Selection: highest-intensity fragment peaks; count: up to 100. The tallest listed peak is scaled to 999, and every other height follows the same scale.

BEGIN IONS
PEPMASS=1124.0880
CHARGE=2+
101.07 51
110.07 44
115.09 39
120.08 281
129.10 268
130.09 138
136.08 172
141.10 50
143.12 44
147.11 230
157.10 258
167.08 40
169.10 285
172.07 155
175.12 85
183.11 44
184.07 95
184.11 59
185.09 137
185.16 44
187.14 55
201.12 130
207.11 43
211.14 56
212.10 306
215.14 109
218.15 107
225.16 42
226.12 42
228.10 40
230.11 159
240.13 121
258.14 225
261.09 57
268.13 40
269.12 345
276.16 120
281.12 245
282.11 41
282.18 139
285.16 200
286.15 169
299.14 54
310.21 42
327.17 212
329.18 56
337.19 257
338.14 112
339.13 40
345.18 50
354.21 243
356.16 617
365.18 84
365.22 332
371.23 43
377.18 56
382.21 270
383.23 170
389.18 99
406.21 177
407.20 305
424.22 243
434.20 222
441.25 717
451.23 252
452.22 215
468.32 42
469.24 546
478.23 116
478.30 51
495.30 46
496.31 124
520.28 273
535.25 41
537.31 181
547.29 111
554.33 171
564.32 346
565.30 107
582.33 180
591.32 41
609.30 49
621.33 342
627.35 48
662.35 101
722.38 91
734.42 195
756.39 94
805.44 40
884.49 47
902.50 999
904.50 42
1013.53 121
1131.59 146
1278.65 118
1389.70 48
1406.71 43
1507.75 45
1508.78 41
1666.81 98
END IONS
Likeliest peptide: SPNGLLSATQFTQPALTLMEK
ID confidence: 99%
Elemental formula: C99H163N25O32S; Share of listed intensity explained: 70%; Bonds covered: 11 of 20; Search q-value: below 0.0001; Protein match: Fatty acid synthase subunit beta (cel-2, V5IMJ4); Position in protein: 1798-1818; Species: Neurospora crassa; Precursor neutral mass: 2246.161 Da
Peak annotations: 101.07 = imm. Q; 120.08 = imm. F; 129.10 = y1-H2O; 130.09 = y1-NH3; 141.10 = int. PA-CO; 147.11 = y1; 157.10 = a2; 167.08 = b2-H2O; 169.10 = int. PA; 172.07 = int. NG; 183.11 = int. LS-H2O; 184.11 = int. PN-CO; 185.09 = b2; 187.14 = int. LT-CO; 201.12 = int. LS; 212.10 = int. PN; 215.14 = int. LT; 226.12 = int. QP; 230.11 = int. TQ; 258.14 = y2-H2O; 261.09 = int. ME; 269.12 = int. PNG; 276.16 = y2; 281.12 = b3-H2O; 282.11 = b3-NH3; 282.18 = int. PAL; 285.16 = int. NGL; 299.14 = b3; 327.17 = int. TQP; 338.14 = b4-H2O; 339.13 = b4-NH3; 356.16 = b4; 377.18 = int. TQF; 382.21 = int. PNGL; 383.23 = int. PALT; 389.18 = y3-H2O; 407.20 = y3; 441.25 = a5; 451.23 = b5-H2O; 452.22 = b5-NH3; 469.24 = b5; 478.23 = int. TQFT; 495.30 = int. PNGLL; 496.31 = int. PALTL; 520.28 = y4; 564.32 = b6-H2O; 565.30 = b6-NH3; 621.33 = y5; 627.35 = int. PALTLM; 722.38 = b8-H2O; 734.42 = y6; 884.49 = y8-H2O; 902.50 = y8; 1013.53 = y9-NH3

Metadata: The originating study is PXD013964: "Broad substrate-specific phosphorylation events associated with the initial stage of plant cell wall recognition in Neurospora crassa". Sample from Neurospora crassa. Sample conditions: strain: FGSC 2489; genotype: wild type; medium: Vogel's salts, pre-grown on 2% sucrose; treatment: D-galacturonic acid + L-rhamnose; dose: 1 mM each; time: 2 minute. For digestion, trypsin was used. MS/MS acquired on Q Exactive.